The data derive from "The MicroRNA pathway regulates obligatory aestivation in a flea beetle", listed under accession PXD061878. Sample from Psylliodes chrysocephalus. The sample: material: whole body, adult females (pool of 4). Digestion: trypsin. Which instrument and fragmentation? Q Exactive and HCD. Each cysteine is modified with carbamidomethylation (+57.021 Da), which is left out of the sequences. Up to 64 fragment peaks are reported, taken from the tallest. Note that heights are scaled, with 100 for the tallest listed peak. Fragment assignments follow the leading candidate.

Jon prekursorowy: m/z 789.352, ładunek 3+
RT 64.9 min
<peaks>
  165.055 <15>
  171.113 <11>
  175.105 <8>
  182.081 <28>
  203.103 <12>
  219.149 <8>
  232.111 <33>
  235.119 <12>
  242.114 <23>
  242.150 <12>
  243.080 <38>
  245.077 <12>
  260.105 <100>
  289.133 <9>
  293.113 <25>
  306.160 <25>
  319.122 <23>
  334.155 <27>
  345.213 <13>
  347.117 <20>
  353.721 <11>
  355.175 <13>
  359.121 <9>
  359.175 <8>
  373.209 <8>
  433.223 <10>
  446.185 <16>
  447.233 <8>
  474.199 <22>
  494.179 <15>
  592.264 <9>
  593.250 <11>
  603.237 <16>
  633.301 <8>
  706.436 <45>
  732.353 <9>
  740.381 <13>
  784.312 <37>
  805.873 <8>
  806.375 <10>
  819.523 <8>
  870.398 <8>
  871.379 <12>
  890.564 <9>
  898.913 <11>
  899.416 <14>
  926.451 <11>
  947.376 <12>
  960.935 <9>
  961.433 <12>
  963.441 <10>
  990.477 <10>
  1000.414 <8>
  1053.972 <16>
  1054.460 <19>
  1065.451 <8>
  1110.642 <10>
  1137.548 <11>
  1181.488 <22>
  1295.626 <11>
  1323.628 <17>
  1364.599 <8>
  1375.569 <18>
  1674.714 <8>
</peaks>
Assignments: y1 +Y = 182.081, y6 = 784.312, y7 +Y = 947.376, y9 +PH = 1181.488, y11 +GH = 1375.569, y14 +EAV = 1674.714, y16^2+ +FV = 960.935, y17^2+ +W = 1053.972, b2 +VC = 260.105, b3 +W = 446.185, b4 +F = 593.250, y2-H2O = 293.113, a2 = 232.111, internal NDE = 359.121, internal WFV = 433.223, internal PFND = 474.199, internal PFNDE = 603.237, y16^2+ iso1 = 961.433
Putative IDs:
1. VCWFVEAVGHPHYPFNDEY (very strong)
Modified residues: only the fixed ones; Chemical formula: C112H144N26O30S; Calculated monoisotopic mass: 2365.0262 Da; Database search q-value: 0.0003; Measured neutral mass: 2365.034 Da; Order taken from the database: V1-C2, E6-V8, G9-H10, P11-H12, P14-E18